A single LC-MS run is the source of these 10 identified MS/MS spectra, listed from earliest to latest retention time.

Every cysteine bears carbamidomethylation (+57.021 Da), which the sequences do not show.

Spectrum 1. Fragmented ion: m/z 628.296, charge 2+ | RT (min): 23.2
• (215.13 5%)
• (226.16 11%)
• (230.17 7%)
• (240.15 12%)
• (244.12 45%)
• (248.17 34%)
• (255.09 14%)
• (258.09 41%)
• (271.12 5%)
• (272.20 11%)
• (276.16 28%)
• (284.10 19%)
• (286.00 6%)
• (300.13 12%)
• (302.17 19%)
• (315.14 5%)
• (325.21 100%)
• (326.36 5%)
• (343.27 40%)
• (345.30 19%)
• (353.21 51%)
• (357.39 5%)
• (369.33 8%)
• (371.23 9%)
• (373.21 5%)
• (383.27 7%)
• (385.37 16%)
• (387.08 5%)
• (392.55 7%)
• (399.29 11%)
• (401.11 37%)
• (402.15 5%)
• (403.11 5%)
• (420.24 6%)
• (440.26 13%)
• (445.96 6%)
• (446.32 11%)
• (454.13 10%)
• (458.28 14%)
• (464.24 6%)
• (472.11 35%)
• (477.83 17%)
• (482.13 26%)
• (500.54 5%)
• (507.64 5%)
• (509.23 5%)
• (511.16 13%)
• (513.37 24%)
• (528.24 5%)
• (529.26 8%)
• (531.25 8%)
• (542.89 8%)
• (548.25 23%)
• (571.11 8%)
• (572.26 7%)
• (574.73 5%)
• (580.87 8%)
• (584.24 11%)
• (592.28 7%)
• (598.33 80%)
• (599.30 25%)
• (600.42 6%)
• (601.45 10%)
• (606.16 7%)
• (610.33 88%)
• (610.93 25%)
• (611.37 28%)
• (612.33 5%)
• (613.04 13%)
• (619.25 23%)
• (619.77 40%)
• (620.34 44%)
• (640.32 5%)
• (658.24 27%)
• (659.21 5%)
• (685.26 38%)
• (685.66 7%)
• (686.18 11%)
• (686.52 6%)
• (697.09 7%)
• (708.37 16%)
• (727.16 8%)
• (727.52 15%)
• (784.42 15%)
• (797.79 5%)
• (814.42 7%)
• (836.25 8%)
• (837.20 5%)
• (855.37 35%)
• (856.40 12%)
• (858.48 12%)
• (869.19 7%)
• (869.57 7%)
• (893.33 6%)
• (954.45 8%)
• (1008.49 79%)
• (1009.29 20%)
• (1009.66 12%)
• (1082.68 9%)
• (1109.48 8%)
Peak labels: 230.17 a3, 240.15 b3-H2O, 258.09 b3, 276.16 y2, 440.26 b5-H2O, 458.28 b5, 511.16 b6-H2O, 529.26 b6, 598.33 y5, 599.30 y5 13C, 619.77 prec-H2O++, 640.32 b7-H2O, 658.24 b7, 659.21 b7 13C, 727.52 y6, 869.57 y8, 1109.48 y11-NH3
Top candidate: EGAEAAEPPQTR
Certainty: very strong, 99%
Mods: none | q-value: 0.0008

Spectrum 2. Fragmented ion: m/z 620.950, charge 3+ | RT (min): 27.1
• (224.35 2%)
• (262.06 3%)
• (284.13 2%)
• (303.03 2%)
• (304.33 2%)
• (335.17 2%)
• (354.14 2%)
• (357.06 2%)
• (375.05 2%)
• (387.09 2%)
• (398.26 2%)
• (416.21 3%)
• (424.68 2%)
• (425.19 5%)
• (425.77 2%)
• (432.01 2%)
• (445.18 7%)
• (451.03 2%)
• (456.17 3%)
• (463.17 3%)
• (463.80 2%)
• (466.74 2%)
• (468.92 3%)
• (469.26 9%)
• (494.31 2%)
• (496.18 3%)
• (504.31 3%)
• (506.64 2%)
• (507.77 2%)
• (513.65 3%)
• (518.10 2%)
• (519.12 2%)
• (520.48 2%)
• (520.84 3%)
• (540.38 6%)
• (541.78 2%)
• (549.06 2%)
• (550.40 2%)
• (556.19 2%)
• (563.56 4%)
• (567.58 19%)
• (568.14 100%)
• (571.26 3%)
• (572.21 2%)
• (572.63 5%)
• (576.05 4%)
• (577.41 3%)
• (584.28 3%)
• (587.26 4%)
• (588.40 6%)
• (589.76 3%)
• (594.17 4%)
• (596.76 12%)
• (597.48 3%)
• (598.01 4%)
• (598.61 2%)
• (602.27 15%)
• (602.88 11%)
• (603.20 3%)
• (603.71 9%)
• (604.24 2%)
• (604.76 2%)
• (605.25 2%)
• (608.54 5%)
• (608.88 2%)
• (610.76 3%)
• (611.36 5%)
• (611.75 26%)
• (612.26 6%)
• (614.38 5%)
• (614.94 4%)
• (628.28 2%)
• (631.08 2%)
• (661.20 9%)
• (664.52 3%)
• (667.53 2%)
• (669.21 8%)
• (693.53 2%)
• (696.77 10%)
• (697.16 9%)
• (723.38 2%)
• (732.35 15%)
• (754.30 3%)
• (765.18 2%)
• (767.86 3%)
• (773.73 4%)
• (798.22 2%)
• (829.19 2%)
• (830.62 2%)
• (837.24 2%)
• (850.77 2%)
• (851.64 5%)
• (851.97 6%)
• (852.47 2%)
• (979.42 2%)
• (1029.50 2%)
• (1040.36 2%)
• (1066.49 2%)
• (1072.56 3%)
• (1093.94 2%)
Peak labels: 398.26 b5, 469.26 b6, 540.38 b7, 568.14 y17+++, 596.76 y11++, 661.20 y12++, 669.21 b8, 696.77 y13++, 732.35 y14++, 851.97 y17++
Top candidate: ASPAAAAEPQPDAHGGEER
Certainty: strong, 90%
Mods: none | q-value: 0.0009

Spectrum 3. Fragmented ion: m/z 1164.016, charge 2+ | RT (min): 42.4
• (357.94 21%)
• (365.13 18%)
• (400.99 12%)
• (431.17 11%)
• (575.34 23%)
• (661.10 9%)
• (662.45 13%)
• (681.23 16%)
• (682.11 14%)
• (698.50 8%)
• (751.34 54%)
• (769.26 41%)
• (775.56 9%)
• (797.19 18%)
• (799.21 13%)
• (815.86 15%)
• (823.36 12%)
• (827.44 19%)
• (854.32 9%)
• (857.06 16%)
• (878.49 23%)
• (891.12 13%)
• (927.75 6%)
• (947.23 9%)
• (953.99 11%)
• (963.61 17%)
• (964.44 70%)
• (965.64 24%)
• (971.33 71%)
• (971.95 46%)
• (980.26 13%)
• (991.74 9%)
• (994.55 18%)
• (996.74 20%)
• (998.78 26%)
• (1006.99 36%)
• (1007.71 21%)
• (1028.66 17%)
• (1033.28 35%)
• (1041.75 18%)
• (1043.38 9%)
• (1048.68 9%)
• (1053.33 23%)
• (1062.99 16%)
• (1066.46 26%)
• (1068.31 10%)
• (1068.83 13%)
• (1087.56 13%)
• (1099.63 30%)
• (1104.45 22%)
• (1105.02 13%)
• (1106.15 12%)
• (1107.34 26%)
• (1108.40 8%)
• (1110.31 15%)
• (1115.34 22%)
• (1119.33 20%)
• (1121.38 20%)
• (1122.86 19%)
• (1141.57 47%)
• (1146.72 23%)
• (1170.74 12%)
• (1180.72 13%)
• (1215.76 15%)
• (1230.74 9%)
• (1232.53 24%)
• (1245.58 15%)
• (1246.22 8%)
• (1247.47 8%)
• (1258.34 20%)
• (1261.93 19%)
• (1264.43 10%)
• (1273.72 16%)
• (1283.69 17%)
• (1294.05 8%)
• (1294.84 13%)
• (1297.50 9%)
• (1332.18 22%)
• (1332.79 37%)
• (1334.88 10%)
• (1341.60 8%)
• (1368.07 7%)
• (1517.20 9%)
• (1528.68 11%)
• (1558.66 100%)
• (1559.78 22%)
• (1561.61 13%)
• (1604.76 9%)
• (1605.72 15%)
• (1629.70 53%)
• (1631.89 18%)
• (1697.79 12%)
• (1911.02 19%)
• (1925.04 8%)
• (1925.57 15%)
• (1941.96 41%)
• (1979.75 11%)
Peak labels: 661.10 y7, 681.23 b8-NH3, 698.50 b8, 751.34 b9-H2O, 769.26 b9, 775.56 y9, 971.33 y21++, 1006.99 y22++, 1033.28 y12, 1099.63 y25++, 1146.72 y13, 1332.79 y15, 1558.66 y17, 1559.78 y17 13C, 1629.70 y18, 1941.96 y21, 1979.75 b23-NH3
Top candidate: EGGAAPSQAPEGEISNGGGGGESSPK
Certainty: strong, 90%
Mods: none | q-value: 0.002

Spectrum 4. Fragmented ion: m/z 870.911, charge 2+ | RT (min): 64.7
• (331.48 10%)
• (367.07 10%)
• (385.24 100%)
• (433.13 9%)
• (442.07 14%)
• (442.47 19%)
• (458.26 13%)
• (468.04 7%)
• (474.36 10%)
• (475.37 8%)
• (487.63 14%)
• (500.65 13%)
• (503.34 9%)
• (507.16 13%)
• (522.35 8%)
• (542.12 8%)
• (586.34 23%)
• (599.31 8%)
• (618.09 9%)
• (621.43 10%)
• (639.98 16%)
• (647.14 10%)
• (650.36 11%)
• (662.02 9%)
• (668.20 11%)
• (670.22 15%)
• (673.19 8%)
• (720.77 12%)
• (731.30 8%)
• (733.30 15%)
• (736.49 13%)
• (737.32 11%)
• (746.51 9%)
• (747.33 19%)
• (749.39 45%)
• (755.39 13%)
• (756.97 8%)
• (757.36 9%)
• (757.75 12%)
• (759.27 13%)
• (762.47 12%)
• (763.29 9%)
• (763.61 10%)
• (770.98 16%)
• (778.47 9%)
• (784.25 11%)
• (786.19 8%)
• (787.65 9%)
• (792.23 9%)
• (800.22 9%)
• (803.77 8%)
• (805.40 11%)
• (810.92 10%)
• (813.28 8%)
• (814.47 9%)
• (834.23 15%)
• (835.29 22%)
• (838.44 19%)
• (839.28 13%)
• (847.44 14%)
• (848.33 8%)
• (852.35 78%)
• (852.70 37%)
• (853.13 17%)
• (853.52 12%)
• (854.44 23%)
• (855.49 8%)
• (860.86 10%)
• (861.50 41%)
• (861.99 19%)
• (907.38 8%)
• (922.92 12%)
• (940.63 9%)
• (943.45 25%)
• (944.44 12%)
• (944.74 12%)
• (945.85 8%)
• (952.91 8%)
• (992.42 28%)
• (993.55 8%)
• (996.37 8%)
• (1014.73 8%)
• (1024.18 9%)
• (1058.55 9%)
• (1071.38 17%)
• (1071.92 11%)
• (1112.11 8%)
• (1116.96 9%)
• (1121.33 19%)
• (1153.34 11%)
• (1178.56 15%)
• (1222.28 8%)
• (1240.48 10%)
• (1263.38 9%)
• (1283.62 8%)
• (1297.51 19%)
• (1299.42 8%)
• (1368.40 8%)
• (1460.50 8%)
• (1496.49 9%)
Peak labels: 442.07 y4, 586.34 y6, 731.30 y7-H2O, 749.39 y7, 792.23 b9, 861.50 prec-H2O++, 992.42 b11, 993.55 b11 13C, 1240.48 y12, 1297.51 y13, 1299.42 b14
Top candidate: ADVSAGSGM(+15.99)TVYGSPLGR
Certainty: strong, 90%
Mods: oxidation on M9 | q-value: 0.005

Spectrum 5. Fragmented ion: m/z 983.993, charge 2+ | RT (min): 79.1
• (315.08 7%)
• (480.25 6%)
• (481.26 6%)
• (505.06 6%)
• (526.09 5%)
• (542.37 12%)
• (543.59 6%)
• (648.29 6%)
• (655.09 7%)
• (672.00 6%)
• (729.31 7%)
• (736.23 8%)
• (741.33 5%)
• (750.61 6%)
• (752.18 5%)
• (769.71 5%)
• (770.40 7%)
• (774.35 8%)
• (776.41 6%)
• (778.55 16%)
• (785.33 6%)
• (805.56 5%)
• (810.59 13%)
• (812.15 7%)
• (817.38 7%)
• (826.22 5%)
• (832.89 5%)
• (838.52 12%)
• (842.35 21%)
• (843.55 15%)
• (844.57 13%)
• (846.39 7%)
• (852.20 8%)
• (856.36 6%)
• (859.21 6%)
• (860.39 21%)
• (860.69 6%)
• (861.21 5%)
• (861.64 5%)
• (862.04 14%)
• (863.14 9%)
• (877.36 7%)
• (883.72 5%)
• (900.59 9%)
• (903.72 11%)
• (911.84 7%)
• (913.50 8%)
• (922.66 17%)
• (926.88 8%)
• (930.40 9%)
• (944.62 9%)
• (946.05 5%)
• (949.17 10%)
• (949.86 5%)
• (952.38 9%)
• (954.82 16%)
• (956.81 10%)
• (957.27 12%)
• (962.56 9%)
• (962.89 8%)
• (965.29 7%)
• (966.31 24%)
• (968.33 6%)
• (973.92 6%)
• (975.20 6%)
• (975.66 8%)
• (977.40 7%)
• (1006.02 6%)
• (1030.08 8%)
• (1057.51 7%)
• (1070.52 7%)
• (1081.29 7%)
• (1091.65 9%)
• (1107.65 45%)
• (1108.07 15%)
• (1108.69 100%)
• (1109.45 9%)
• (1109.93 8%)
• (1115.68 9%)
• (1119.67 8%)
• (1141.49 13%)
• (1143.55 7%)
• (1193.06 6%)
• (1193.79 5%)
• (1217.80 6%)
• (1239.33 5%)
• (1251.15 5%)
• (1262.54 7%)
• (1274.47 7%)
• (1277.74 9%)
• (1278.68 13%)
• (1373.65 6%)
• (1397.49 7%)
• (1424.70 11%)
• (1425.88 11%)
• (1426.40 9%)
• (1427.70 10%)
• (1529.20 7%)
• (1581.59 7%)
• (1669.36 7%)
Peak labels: 315.08 b3, 542.37 y5, 729.31 b7-H2O, 842.35 b8-H2O, 860.39 b8, 957.27 b9, 1107.65 y11, 1141.49 b11-NH3, 1277.74 y13, 1424.70 y14, 1425.88 b14
Top candidate: EANDIM(+15.99)GLPNSGPLPAQVK
Certainty: very strong, 99%
Mods: oxidation on M6 | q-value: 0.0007

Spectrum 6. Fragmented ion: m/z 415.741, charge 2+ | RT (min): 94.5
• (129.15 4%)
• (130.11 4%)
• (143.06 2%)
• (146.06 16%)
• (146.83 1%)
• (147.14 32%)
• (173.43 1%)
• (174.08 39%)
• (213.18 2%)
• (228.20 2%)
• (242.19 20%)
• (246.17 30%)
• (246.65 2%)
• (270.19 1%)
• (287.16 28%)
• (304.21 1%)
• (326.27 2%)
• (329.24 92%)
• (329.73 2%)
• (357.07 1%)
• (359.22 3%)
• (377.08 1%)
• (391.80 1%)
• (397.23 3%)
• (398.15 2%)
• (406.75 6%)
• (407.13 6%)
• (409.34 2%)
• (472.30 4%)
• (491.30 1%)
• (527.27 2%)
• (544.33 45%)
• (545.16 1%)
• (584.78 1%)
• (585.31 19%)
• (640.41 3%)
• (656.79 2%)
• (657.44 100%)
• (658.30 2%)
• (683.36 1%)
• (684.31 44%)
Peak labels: 129.15 y1-H2O, 130.11 y1-NH3, 146.06 a1, 147.14 y1, 174.08 b1, 228.20 y2-H2O, 246.17 y2, 287.16 b2, 329.24 y6++, 359.22 y3, 397.23 b3-H2O, 406.75 prec-H2O++, 472.30 b4, 527.27 y5-NH3, 544.33 y5, 545.16 y5 13C, 585.31 b5, 640.41 y6-NH3, 657.44 y6, 658.30 y6 13C, 684.31 b6
Top candidate: (+42.01)-MLQGIVK
Certainty: very strong, 99%
Mods: acetylation on the N-terminus | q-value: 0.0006

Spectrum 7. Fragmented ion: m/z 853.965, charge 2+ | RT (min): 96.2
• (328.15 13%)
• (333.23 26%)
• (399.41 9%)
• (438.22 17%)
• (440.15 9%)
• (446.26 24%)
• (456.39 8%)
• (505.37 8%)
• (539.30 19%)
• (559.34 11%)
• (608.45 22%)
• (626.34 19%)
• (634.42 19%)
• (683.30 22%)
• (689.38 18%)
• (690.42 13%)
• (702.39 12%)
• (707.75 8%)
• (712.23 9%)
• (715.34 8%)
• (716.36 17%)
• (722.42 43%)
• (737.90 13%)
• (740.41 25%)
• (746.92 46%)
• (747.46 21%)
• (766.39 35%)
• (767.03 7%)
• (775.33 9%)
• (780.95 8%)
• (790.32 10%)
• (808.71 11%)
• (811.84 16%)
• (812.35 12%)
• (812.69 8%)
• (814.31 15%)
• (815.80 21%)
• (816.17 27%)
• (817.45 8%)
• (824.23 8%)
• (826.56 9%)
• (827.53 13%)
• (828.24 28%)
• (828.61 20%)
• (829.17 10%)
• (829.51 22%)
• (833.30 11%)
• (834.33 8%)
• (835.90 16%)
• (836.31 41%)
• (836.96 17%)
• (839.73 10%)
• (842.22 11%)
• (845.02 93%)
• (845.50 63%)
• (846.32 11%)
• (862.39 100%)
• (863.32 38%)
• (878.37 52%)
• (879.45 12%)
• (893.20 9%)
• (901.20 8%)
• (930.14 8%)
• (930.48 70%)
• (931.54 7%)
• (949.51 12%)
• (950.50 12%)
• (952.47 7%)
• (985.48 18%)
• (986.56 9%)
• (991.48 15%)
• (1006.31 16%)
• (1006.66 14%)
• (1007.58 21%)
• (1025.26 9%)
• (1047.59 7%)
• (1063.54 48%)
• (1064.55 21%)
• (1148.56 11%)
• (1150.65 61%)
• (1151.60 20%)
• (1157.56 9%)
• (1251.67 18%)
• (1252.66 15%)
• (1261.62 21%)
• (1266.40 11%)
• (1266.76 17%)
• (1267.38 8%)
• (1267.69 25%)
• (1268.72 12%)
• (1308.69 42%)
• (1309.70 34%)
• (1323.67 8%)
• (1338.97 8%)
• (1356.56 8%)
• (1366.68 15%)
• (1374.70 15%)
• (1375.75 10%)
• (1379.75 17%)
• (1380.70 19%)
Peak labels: 328.15 b3, 333.23 y3, 399.41 b4, 438.22 b5-H2O, 446.26 y4, 456.39 b5, 539.30 b6-H2O, 559.34 y5, 626.34 b7-H2O or y12++, 722.42 y6, 740.41 b9-H2O, 746.92 y15++, 817.45 y7-H2O, 845.02 prec-H2O++, 949.51 y8, 985.48 b11, 986.56 b11 13C, 1006.66 y9, 1063.54 y10, 1064.55 y10 13C, 1148.56 b12, 1150.65 y11, 1151.60 y11 13C, 1251.67 y12, 1252.66 y12 13C, 1261.62 b13, 1308.69 y13, 1309.70 y13 13C, 1374.70 b14, 1375.75 b14 13C, 1379.75 y14
Top candidate: TLLAGTSGGNIYLLDAK
Certainty: very strong, 99%
Mods: none | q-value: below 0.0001

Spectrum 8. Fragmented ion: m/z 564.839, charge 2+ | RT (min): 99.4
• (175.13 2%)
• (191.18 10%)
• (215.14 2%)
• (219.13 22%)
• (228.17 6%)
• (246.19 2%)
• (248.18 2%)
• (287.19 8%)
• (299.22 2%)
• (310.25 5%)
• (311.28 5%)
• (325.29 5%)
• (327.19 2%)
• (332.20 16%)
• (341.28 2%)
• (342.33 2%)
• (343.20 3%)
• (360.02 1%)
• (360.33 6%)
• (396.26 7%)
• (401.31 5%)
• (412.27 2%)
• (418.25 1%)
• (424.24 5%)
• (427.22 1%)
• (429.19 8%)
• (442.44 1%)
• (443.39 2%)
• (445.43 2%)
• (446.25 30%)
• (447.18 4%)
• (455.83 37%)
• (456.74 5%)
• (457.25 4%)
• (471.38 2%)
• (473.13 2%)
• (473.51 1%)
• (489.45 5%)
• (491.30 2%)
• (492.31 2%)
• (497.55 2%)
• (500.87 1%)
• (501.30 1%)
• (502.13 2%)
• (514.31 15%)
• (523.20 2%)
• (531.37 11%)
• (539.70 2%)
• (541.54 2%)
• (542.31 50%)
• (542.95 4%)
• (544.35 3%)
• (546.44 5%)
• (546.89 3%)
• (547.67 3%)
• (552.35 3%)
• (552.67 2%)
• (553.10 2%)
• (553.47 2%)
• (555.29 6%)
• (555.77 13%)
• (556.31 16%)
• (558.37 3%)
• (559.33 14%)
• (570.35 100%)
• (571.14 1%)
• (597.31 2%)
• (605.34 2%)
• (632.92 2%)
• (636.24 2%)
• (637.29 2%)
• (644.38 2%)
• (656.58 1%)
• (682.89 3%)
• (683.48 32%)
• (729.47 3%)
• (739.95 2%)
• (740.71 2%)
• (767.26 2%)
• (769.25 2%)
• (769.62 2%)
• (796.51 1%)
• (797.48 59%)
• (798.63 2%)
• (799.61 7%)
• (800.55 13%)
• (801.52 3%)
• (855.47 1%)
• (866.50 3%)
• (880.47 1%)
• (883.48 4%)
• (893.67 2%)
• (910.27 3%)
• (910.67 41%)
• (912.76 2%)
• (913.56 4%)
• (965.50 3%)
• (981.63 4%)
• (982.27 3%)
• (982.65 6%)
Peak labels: 191.18 a2, 219.13 b2, 228.17 y2-H2O, 332.20 b3, 343.20 y3-NH3, 360.33 y3, 429.19 b4-NH3, 446.25 b4, 447.18 b4 13C, 455.83 y8++, 531.37 a5, 542.31 b5-NH3, 552.35 y5-H2O, 555.77 prec-H2O++, 559.33 b5, 570.35 y5, 683.48 y6, 769.62 b7, 797.48 y7, 798.63 y7 13C, 866.50 b8-NH3, 883.48 b8, 910.67 y8, 965.50 b9-NH3, 981.63 y9, 982.65 b9
Top candidate: FALNLPLNVK
Certainty: very strong, 99%
Mods: none | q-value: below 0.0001

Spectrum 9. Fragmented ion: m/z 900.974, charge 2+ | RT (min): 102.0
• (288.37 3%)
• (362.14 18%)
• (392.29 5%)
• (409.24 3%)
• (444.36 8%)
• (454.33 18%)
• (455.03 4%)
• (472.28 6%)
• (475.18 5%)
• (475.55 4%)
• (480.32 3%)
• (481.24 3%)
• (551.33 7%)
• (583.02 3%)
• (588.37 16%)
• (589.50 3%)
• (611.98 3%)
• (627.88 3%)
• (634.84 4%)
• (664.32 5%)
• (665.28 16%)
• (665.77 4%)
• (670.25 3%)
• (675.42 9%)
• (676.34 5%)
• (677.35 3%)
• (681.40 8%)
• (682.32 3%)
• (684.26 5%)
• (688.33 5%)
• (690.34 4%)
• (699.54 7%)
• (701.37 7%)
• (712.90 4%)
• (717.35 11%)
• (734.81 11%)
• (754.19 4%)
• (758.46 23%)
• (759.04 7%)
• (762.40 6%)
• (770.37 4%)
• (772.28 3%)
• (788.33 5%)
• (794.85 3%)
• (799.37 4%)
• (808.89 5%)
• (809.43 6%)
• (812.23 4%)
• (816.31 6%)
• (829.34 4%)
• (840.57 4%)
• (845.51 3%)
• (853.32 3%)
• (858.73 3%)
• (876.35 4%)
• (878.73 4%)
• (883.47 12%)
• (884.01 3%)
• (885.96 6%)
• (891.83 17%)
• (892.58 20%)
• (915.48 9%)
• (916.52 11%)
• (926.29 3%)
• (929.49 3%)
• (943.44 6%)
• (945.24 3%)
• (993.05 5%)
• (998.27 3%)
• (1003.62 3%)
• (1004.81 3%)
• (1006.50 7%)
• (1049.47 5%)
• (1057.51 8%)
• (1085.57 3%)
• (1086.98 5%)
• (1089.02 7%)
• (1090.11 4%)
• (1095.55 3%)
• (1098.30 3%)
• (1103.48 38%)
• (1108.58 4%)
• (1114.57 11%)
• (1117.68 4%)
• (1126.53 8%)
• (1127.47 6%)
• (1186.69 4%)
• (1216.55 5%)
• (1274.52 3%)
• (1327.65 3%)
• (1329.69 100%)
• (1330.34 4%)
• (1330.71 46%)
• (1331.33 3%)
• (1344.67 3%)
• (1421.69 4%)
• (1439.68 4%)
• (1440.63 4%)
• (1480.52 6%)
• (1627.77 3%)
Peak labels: 362.14 y3, 444.36 a4, 454.33 b4-H2O, 472.28 b4, 475.18 y4, 551.33 b5-H2O, 588.37 y5, 589.50 y5 13C, 665.28 y13++, 675.42 y6, 684.26 b6, 758.46 y14++, 808.89 y15++, 891.83 prec-H2O++, 916.52 y9, 1003.62 y10, 1108.58 b11-H2O, 1117.68 y11, 1126.53 b11, 1127.47 b11 13C, 1329.69 y13, 1421.69 b14-H2O, 1439.68 b14, 1440.63 b14 13C
Top candidate: AITWPDNSGAISLISQK
Certainty: very strong, 99%
Mods: none | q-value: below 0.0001

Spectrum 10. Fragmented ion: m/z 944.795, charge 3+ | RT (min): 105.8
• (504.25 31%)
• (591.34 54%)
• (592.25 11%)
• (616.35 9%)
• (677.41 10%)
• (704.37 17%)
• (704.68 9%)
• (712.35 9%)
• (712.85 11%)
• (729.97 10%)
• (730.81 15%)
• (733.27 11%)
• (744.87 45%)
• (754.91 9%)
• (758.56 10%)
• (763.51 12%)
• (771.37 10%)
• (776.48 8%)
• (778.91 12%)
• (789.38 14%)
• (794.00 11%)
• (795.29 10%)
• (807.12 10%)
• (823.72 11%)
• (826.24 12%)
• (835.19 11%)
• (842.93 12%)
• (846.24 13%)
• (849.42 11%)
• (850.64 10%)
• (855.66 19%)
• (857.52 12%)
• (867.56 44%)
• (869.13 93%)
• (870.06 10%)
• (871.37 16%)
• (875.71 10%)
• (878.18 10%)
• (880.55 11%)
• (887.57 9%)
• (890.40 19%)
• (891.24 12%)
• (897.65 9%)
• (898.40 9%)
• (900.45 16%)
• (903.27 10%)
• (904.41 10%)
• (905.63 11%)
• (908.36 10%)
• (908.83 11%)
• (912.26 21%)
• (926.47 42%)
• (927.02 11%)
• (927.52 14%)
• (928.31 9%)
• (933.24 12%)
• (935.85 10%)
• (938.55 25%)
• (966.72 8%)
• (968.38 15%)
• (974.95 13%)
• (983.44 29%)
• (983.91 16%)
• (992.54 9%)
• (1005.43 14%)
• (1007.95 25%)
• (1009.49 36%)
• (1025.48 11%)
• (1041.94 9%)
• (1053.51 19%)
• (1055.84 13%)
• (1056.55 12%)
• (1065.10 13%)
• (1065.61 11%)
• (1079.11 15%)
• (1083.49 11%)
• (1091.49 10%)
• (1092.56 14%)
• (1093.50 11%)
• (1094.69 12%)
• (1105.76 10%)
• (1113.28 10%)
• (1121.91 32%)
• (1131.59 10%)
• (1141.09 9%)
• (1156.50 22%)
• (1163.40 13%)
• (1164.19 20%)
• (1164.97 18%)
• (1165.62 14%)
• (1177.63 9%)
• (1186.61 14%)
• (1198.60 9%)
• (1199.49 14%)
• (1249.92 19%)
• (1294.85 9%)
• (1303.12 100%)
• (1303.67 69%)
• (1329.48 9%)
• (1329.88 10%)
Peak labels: 504.25 y4, 591.34 y5, 592.25 y5 13C, 704.37 y6, 849.42 y7-H2O, 867.56 y7, 869.13 y24+++, 890.40 y17++, 938.55 y8, 983.44 b19++, 1009.49 y9, 1053.51 b9, 1065.10 b20++, 1083.49 y20++, 1121.91 b21++, 1141.09 y21++, 1303.12 y24++, 1329.88 b25++
Top candidate: NIPNLDVMRPGDAEETAAAYISSIER
Certainty: very strong, 99%
Mods: none | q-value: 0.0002

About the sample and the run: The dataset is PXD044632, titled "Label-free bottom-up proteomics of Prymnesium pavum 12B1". Sample origin: Prymnesium parvum. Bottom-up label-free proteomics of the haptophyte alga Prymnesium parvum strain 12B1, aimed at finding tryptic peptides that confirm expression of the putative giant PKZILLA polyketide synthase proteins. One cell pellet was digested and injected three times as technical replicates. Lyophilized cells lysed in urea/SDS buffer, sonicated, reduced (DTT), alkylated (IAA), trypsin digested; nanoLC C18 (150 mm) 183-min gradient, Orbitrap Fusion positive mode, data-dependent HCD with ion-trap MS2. The digesting enzyme was trypsin. Mass spectrometer Orbitrap Fusion, fragmentation CID. Low-resolution MS/MS; allow 0.5 m/z on fragment masses.